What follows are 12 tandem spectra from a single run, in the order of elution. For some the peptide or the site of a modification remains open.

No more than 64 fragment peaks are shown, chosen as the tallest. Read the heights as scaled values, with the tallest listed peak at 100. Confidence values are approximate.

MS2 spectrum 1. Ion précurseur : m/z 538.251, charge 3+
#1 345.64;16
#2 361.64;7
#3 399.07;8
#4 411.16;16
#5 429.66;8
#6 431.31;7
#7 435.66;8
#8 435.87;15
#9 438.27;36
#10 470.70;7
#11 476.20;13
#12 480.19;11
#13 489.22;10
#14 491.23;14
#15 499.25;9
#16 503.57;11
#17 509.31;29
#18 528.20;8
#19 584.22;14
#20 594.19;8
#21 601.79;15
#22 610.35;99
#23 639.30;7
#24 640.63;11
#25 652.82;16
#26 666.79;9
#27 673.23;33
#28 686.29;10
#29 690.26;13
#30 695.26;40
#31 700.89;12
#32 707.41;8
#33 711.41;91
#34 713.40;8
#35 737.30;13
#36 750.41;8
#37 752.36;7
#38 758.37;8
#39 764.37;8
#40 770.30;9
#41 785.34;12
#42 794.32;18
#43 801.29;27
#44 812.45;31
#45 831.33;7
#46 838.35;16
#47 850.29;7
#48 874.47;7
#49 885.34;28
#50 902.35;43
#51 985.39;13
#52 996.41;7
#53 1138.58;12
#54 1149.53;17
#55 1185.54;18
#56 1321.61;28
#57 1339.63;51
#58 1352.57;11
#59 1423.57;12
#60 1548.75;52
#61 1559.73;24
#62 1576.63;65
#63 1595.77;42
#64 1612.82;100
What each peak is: 438.27 [y3 +YKK], 509.31 [y4 +A], 610.35 [y5 +T], 711.41 [y6 +T], 812.45 [y7 +T], 601.79 [y10^2 +DM(ox)Q], 1339.63 [y11 +H], 673.23 [b5], 801.29 [b6 +Q], 902.35 [b7 +T], 1185.54 [y10-NH3], 1321.61 [y11-H2O], 737.30 [b6-CH4SO], 985.39 [b8-H2O]
Match: SWHDM(ox)QTTTAYKK
Match confidence: 0.99
PTMs: oxidation on M5
Intensity explained: 40%
Measured neutral mass: 1611.731 Da
Residues whose order the peaks leave open: S1-W2, D4-M5, Y11-K13

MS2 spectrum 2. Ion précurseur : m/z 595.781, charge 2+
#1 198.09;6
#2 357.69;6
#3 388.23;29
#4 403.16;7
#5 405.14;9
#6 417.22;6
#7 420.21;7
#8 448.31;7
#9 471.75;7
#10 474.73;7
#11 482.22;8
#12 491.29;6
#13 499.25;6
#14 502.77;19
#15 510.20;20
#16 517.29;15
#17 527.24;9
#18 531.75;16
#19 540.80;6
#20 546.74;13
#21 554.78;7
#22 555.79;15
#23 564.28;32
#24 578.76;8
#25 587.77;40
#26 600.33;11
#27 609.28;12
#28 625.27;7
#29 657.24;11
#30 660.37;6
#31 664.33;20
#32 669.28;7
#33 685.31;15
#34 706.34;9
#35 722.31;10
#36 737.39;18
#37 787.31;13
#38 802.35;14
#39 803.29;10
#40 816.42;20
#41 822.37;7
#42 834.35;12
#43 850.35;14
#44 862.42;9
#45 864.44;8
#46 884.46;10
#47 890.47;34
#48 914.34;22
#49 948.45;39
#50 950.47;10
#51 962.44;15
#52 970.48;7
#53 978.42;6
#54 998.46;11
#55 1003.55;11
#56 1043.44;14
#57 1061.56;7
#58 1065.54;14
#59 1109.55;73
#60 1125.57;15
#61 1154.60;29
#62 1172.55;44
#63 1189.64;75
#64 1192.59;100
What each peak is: 517.29 [y4], 664.33 [y5 +M(ox)], 948.45 [y7 +FH], 474.73 [y7^2], 531.75 [y8^2 +N], 527.24 [b4], 737.39 [y6-CH4SO], 884.46 [y7-CH4SO], 510.20 [b4-NH3], 657.24 [b5-NH3], 914.34 [b7-NH3]
Match: QNFHM(ox)EQLK
Match confidence: 0.90
PTMs: oxidation on M5
Intensity explained: 17%
Measured neutral mass: 1189.547 Da
Residues whose order the peaks leave open: F3-H4, E6-K9

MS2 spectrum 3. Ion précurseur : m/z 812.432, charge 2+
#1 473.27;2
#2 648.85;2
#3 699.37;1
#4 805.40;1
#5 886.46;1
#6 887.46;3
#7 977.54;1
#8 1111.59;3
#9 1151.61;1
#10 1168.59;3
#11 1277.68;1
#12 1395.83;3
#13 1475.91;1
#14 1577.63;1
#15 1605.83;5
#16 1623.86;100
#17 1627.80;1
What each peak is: 473.27 [y4], 886.46 [y9], 1111.59 [y12 +PGA], 1168.59 [y13 +G], 648.85 [y14^2 +K], 977.54 [b11], 1151.61 [b13 +SS], 1623.86 [precursor]
Match: EVVKGPGAPAASSPTQK
Match confidence: 0.90
PTMs: none
Intensity explained: 86%
Measured neutral mass: 1622.849 Da
Residues whose order the peaks leave open: E1-V3, P6-A8, P9-A11, P14-K17

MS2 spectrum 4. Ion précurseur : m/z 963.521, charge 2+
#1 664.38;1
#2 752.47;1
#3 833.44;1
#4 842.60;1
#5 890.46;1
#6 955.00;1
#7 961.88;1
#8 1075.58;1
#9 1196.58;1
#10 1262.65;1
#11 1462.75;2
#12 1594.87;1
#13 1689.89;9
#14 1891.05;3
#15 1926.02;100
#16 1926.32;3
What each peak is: 1262.65 [y11], 1689.89 [y15], 664.38 [b6], 890.46 [b16^2], 955.00 [precursor-NH3^2], 1926.02 [precursor]
Match: HVVQSISTQQEKETIAK
Match confidence: 0.90
PTMs: none
Intensity explained: 88%
Measured neutral mass: 1925.027 Da
Residues whose order the peaks leave open: H1-V2, V3-I6, S7-A16

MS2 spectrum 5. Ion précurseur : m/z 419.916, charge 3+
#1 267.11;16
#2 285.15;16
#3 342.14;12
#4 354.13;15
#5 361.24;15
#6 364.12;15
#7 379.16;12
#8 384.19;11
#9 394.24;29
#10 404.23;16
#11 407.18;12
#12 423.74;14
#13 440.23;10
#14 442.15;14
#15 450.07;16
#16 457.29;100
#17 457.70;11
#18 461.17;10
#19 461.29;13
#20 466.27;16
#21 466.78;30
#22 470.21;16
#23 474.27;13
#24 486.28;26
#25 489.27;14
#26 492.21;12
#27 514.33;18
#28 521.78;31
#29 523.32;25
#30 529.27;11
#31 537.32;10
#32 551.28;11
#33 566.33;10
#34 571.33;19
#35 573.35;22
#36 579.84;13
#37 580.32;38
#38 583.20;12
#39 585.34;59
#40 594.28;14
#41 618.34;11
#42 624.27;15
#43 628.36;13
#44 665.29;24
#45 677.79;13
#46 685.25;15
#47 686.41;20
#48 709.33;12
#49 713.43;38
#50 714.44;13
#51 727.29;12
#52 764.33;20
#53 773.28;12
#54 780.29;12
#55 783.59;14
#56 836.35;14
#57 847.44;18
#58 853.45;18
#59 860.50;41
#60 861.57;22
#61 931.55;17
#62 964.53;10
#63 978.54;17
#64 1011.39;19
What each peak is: 457.29 [y4], 585.34 [y5 +Q], 860.50 [y7 +FK], 931.55 [y8 +A], 466.27 [y8^2], 579.84 [y10^2 +NL], 571.33 [y10-NH3^2], 404.23 [internal FKQ]
Match: VNLAFKQPGKR
Match confidence: 0.98
PTMs: none
Intensity explained: 24%
Measured neutral mass: 1256.726 Da
Residues whose order the peaks leave open: N2-L3, F5-K6, P8-R11

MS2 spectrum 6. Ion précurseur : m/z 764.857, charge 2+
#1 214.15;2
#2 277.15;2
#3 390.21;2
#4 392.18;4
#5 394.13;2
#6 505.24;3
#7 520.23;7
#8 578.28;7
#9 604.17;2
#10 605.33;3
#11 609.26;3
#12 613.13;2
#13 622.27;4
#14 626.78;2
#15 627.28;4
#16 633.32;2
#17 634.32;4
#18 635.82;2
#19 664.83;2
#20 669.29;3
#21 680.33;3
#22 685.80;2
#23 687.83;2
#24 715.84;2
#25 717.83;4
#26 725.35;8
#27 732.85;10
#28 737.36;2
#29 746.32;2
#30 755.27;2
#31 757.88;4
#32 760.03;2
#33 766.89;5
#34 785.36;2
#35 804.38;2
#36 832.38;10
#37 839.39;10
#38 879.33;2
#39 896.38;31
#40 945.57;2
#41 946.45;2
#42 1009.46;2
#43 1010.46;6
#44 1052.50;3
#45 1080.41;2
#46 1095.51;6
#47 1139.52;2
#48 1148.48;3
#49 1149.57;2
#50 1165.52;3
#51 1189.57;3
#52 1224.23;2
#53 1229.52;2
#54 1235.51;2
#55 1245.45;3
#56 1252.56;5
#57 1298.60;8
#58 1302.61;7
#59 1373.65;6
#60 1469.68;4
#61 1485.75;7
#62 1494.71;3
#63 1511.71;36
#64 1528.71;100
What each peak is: 390.21 [y3 +SQR], 896.38 [y8], 1009.46 [y9 +I], 505.24 [y9^2], 1252.56 [y11 +DQ], 626.78 [y11^2], 392.18 [b3 +YLD], 520.23 [b4 +Q], 633.32 [b5 +I], 804.38 [b7 +GN], 1139.52 [b10 +M(ox)TS], 832.38 [y8-CH4SO], 1235.51 [y11-NH3], 605.33 [a5], 732.85 [precursor-CH4SO^2]
Match: YLDQIGNM(ox)TSSQR
Match confidence: 0.99
PTMs: oxidation on M8
Intensity explained: 23%
Measured neutral mass: 1527.699 Da
Residues whose order the peaks leave open: Y1-L2, G6-N7, M8-S10, S11-R13

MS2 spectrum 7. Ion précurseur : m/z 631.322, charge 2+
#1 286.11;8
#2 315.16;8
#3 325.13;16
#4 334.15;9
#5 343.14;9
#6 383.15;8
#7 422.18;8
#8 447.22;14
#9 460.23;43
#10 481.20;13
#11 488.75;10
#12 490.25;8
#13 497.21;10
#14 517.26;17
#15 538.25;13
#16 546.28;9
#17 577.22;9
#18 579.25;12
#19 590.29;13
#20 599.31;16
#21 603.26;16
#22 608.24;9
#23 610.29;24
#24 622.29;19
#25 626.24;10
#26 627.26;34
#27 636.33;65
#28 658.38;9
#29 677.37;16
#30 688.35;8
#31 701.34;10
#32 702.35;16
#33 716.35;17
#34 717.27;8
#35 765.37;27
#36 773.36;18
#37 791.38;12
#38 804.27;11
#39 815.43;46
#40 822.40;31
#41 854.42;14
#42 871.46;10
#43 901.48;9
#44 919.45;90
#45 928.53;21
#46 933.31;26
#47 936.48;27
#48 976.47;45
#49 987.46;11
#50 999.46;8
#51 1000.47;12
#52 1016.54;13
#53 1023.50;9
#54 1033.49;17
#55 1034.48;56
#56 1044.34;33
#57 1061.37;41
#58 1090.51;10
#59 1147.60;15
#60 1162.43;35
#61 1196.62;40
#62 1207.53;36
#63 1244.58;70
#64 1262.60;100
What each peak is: 517.26 [y5], 716.35 [y7 +QA], 815.43 [y8 +V], 928.53 [y9 +I], 334.15 [b3 +M(ox)SV], 447.22 [b4 +I], 315.16 [y3-H2O]
Match: M(ox)SVIVQAPSGEK
Match confidence: 0.90
PTMs: oxidation on M1
Intensity explained: 9%
Measured neutral mass: 1260.629 Da
Residues whose order the peaks leave open: M1-V3, Q6-A7, P8-K12

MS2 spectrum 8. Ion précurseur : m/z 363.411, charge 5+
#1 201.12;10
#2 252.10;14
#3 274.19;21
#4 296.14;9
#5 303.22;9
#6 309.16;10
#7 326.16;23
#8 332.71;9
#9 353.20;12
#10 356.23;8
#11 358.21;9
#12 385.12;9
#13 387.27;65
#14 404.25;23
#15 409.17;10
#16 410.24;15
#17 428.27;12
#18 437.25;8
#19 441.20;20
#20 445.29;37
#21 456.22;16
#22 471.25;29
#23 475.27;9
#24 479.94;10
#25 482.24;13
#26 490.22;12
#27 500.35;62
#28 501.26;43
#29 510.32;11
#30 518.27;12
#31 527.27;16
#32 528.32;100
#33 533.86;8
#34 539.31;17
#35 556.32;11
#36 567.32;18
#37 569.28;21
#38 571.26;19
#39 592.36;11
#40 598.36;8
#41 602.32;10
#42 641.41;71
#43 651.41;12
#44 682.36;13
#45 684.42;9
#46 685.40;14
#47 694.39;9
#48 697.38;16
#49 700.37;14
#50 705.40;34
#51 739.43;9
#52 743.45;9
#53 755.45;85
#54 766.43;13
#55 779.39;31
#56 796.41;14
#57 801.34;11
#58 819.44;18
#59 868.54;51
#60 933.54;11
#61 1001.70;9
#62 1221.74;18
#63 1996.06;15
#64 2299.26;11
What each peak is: 303.22 [y2 +KR], 445.29 [y4 +AA], 705.40 [y6 +IM(ox)], 819.44 [y7 +N], 539.31 [b5], 1221.74 [b11], 428.27 [y4-NH3], 528.32 [y5-CH4SO], 641.41 [y6-CH4SO], 868.54 [y8-CH4SO]
Match: ALKPEVDKLNIM(ox)AAKR
Match confidence: 0.90
PTMs: oxidation on M12
Intensity explained: 29%
Measured neutral mass: 1812.019 Da
Residues whose order the peaks leave open: A1-E5, V6-L9, K15-R16

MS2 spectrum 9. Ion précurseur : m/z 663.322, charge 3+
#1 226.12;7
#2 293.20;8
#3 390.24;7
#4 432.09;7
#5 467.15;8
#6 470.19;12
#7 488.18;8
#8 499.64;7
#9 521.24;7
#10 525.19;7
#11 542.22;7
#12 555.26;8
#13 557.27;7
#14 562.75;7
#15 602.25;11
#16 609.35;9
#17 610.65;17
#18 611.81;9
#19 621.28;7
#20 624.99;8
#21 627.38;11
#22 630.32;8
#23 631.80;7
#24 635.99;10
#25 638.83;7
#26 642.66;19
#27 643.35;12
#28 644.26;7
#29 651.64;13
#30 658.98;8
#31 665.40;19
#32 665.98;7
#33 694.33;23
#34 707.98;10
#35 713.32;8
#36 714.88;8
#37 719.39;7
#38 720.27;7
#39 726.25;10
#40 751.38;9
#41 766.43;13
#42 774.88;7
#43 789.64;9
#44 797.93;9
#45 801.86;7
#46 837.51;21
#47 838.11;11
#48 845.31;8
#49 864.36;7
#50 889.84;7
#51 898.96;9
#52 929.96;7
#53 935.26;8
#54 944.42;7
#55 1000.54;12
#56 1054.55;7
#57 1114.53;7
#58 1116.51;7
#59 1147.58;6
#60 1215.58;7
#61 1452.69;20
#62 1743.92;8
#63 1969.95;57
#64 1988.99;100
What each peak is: 665.40 [y5], 766.43 [y6 +T], 1000.54 [y8 +YA], 1147.58 [y9 +M(ox)], 1743.92 [y14], 713.32 [b6], 470.19 [b4-H2O]
Match: EDKDPQKM(ox)YATIYELK
Match confidence: 0.90
PTMs: oxidation on M8
Intensity explained: 11%
Measured neutral mass: 1986.944 Da
Residues whose order the peaks leave open: E1-D2, K3-Q6, Y9-A10, I12-K16

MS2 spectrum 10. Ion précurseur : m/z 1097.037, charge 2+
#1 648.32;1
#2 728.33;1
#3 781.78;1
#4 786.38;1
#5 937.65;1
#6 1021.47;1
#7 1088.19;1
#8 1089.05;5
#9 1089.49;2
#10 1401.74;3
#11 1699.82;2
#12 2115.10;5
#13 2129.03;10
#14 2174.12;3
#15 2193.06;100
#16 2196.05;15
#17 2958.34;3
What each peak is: 1401.74 [y13], 2193.06 [precursor]
Match: GPAFNM(ox)ASPESDFGINLKGPK
Match confidence: 0.60
Measured neutral mass: 2192.059 Da

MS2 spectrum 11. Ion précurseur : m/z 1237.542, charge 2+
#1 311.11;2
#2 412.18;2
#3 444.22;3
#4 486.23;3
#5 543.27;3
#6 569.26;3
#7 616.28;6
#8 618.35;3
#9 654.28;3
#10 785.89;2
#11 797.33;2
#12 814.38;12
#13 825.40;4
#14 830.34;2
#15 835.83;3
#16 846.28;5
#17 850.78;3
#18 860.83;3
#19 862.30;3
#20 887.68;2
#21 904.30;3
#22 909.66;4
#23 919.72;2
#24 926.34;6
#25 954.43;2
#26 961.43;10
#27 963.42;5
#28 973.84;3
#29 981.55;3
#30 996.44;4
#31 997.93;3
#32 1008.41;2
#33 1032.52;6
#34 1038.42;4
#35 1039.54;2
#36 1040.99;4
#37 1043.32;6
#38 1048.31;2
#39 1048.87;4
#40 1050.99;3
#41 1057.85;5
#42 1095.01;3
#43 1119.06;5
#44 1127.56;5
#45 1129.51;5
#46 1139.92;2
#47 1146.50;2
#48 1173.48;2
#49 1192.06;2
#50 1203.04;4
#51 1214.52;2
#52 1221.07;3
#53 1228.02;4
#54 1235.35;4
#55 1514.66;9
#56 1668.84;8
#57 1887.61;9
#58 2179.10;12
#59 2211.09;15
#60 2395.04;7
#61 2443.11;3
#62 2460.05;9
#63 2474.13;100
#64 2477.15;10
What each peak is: 616.28 [y6], 814.38 [y8 +PT], 961.43 [b8], 486.23 [b4-H2O], 830.34 [b7-H2O]
Match: EFNLDDNIPEDDSGVPTPEDAGK
Match confidence: 0.60
Measured neutral mass: 2473.069 Da

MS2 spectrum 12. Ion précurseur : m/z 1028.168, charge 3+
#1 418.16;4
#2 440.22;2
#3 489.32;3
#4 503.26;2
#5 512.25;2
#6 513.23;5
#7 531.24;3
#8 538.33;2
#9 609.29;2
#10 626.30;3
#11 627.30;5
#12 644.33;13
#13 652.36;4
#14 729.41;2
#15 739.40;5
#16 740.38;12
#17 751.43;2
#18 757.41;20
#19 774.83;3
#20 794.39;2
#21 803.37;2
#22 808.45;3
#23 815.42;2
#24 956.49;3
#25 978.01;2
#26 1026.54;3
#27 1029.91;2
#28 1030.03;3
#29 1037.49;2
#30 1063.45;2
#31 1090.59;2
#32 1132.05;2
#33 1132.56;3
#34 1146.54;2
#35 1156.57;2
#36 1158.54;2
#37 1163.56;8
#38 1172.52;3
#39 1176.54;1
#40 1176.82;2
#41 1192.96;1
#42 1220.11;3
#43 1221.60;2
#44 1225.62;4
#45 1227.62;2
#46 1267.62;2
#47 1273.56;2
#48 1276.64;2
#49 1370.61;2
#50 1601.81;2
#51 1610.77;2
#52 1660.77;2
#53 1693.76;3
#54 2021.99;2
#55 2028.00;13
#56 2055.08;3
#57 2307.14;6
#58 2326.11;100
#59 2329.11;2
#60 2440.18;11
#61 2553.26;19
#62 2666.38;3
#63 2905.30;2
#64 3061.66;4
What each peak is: 652.36 [y6], 751.43 [y7 +V], 808.45 [y8 +G], 1026.54 [y10 +AM(ox)], 1225.62 [y12 +AQ], 2028.00 [y20], 2326.11 [y23 +PSN], 1163.56 [y23^2], 1220.11 [y24^2 +L], 1276.64 [y25^2 +L], 418.16 [b4], 531.24 [b5 +I], 644.33 [b6 +L], 757.41 [b7 +L], 1090.59 [y11-CH4SO], 1267.62 [y25-H2O^2], 513.23 [b5-H2O], 626.30 [b6-H2O], 627.30 [b6-NH3], 739.40 [b7-H2O], 740.38 [b7-NH3]
Match: DSNTILLPSNPGDVTSM(ox)VAQAM(ox)GVYGALTK
Match confidence: 0.90
PTMs: oxidation on M17 and oxidation on M22
Intensity explained: 63%
Measured neutral mass: 3081.482 Da
Residues whose order the peaks leave open: D1-T4, P8-N10, P11-V18, A19-Q20, A21-M22, Y25-K30

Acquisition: Biological source: Homo sapiens. The study examines protein persulfidation and total proteome changes in esophageal epithelium across healthy squamous, reflux-exposed (GERD) and metaplastic (Barrett's esophagus) tissue from patients. Experimental models altering hydrogen sulfide levels are also used. Conditions of this sample: material: esophageal biopsy. The protein sample was treated with trypsin for digestion. Instrument: timsTOF Pro 2.